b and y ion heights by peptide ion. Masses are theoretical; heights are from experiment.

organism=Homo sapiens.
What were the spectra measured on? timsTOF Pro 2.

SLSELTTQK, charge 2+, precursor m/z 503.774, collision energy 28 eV
275.17 4 = y2
288.16 17 = b3
376.22 13 = y3
417.20 7 = b4
477.27 17 = y4
530.28 11 = b5
590.35 35 = y5
631.33 12 = b6
719.39 31 = y6
806.43 100 = y7
919.51 6 = y8

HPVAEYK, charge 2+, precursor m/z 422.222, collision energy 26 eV
235.12 28 = b2
310.18 39 = y2
334.19 37 = b3
405.22 31 = b4
439.22 78 = y3
510.26 55 = y4
534.27 98 = b5
609.32 89 = y5
697.33 43 = b6
706.38 100 = y6

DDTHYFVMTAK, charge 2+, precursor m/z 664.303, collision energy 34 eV
218.15 29 = y2
319.20 68 = y3
332.11 75 = b3
450.24 59 = y4
469.17 71 = b4
549.31 28 = y5
632.23 59 = b5
696.37 62 = y6
779.30 51 = b6
859.44 100 = y7
878.37 76 = b7
996.50 23 = y8
1009.41 64 = b8
1110.46 10 = b9
1181.49 14 = b10

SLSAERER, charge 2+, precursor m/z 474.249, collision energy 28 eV
288.16 33 = b3
460.26 55 = y3
589.31 83 = y4
660.34 83 = y5
747.37 80 = y6
773.38 100 = b7
860.46 68 = y7

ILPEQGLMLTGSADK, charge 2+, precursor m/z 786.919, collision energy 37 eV
262.14 44 = y2
333.18 43 = y3
420.21 33 = y4
453.27 36 = b4
477.23 28 = y5
578.28 41 = y6
581.33 33 = b5
638.35 38 = b6
691.36 42 = y7
751.43 35 = b7
822.40 69 = y8
882.48 17 = b8
935.49 32 = y9
992.51 100 = y10
995.56 30 = b9
1096.61 34 = b10
1120.57 39 = y11
1240.66 30 = b12
1249.61 27 = y12
1346.66 26 = y13

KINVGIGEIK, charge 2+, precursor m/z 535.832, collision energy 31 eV
242.19 20 = b2
260.20 27 = y2
356.23 37 = b3
389.24 6 = y3
446.26 65 = y4
455.30 28 = b4
512.32 24 = b5
559.34 42 = y5
616.37 69 = y6
625.40 39 = b6
682.42 15 = b7
715.43 30 = y7
811.47 58 = b8
829.48 100 = y8
924.55 29 = b9
942.56 23 = y9

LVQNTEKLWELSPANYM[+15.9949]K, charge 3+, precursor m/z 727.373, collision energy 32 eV
294.15 57 = y2
341.22 49 = b3
642.29 49 = y5
684.34 79 = y11^2
721.39 52 = b12^2
748.38 53 = y12^2
812.91 37 = y13^2
920.45 100 = y15^2
939.46 16 = y8
1017.50 51 = b17^2
1034.01 72 = y17^2